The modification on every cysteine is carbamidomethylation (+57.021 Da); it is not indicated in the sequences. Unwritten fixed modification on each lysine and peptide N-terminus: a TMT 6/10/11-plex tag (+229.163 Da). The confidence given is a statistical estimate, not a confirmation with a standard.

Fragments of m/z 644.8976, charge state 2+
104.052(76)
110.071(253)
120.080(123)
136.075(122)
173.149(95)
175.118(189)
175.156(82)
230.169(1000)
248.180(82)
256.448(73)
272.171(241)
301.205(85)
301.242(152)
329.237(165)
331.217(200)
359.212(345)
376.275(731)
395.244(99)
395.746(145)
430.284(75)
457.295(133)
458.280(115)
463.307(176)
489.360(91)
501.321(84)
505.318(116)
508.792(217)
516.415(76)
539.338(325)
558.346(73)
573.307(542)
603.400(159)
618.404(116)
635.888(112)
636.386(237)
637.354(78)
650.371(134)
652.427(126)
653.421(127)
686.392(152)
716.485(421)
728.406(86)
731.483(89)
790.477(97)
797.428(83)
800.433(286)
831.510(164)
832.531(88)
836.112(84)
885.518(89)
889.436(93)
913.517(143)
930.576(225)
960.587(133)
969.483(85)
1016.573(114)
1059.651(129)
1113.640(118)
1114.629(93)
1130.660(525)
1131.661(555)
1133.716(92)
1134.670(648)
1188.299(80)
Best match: DIDLNLK, outside chance / DLDINLK, outside chance / DLDLNLK, outside chance
These differ only by I and L, which have the same mass.
Peak identities for the leading candidate: 376.275 = y1, 489.360 = y2, 603.400 = y3, 716.485 = y4, 831.510 = y5, 458.280 = b2, 573.307 = b3, 686.392 = b4, 800.433 = b5, 913.517 = b6, 430.284 = a2, 885.518 = a6, 635.888 = parent-H2O²⁺, 636.386 = parent-NH3²⁺, 230.169 = whole tag

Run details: Material from Felis catus was analysed. Conditions of this sample: material: kidney cortex. Proteins were subjected to digestion with trypsin. MS instrument: Orbitrap Fusion Lumos.